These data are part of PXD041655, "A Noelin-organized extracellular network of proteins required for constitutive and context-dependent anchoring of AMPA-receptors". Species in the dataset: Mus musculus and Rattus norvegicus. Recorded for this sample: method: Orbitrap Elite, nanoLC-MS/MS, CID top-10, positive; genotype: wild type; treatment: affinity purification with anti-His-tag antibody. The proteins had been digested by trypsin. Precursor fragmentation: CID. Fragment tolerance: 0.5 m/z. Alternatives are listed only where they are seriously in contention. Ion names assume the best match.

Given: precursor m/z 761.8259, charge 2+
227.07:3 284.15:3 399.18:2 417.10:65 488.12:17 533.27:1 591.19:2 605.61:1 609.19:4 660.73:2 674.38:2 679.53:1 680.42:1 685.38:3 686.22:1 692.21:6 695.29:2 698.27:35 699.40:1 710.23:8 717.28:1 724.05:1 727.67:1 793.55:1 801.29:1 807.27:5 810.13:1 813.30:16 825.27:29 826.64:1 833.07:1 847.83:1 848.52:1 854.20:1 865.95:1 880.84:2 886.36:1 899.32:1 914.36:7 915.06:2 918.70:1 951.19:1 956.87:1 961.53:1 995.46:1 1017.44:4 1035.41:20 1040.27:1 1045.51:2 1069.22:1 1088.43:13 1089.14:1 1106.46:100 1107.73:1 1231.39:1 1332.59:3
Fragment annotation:
- y4, 417.10
- y5, 488.12
- y7, 698.27
- y8, 813.30
- y9, 914.36
- y10, 1045.51
- b5, 609.19
- b6, 710.23
- b7, 825.27
- b9, 1035.41
- b10, 1106.46
- b12, 1332.59
- b6-H2O, 692.21
- b7-H2O, 807.27
- b9-H2O, 1017.44
- b10-H2O, 1088.43
- y7 iso1, 699.40
Sequences that fit:
1. FGSWMTDPLAPEGD - very strong
Monoisotopic mass: 1521.6446 Da | Precursor mass error: -4.8 ppm | Bonds covered: 7 of 13